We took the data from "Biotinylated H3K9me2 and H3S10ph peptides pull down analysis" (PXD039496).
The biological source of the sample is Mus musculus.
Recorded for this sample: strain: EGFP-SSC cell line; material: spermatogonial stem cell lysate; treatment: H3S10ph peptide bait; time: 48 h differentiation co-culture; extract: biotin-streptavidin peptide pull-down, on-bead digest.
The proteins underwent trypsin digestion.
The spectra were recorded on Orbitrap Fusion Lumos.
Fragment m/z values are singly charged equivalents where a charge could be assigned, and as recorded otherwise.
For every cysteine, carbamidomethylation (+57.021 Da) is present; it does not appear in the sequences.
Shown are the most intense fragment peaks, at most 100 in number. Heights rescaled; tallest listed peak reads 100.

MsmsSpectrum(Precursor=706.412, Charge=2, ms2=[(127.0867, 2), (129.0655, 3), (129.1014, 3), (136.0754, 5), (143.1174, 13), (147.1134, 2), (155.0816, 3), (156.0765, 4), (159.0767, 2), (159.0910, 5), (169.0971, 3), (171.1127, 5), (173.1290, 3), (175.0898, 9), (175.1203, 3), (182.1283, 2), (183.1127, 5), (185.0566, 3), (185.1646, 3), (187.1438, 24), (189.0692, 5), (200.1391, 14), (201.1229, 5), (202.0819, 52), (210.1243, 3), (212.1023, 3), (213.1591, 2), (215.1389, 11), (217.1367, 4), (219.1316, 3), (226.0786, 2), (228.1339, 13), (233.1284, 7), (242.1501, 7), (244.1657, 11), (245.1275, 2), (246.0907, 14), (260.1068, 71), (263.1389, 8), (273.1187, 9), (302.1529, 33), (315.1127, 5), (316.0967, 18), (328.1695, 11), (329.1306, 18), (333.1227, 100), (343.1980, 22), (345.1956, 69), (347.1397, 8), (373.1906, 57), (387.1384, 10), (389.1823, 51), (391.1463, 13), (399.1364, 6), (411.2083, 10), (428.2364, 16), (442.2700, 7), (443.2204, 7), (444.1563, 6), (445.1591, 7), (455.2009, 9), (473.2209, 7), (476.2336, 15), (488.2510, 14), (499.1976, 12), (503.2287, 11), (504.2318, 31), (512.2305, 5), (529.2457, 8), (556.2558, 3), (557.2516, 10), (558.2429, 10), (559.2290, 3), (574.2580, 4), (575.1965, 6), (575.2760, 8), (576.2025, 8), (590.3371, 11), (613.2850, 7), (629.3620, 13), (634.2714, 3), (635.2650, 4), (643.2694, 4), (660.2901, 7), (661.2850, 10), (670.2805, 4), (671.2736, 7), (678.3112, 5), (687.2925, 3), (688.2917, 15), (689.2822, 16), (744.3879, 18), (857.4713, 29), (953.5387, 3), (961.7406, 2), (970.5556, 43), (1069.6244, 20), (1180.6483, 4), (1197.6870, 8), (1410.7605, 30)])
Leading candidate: TLQVIIDGLSQPK (very strong, 99%)
Mods: none | Chemical formula: C63H110N16O20 | Calculated monoisotopic mass: 1410.8082 Da | Bonds covered: 8 of 12 | Protein match: S1 RNA-binding domain-containing protein 1 (Srbd1, Q497V5) | Organism: Mus musculus | Precursor neutral mass: 1410.809 Da | Specificity: one end was not made by the enzyme | Order not shown by the fragments: T1-L2, G8-Q11
Explained peaks: 129.1014 y1-H2O | 147.1134 y1 | 187.1438 a2 | 215.1389 b2 | 244.1657 y2 | 343.1980 b3 | 442.2700 b4 | 590.3371 y11-H2O++ | 629.3620 y6 | 744.3879 y7 | 857.4713 y8 | 953.5387 y9-NH3 | 970.5556 y9 | 1069.6244 y10 | 1180.6483 y11-NH3 | 1197.6870 y11